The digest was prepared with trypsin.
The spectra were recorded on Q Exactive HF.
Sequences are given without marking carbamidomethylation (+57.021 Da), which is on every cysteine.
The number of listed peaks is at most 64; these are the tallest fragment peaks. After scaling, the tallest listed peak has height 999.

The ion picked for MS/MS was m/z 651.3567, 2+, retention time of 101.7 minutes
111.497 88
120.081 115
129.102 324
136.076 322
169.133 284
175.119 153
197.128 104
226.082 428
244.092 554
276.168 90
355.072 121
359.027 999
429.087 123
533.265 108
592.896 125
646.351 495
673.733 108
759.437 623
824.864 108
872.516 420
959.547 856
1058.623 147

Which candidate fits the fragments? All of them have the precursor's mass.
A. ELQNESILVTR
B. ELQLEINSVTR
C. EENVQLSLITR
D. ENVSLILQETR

Candidate D. In terms of matched b and y ions, the counts are 2 for A, 2 for B, 2 for C and 9 for D.

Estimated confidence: 99%
Identified fragments:
175.12	y1
226.08	b2-H2O
244.09	b2
276.17	y2
533.27	y4
646.35	y5
759.44	y6
872.52	y7
959.55	y8
1058.62	y9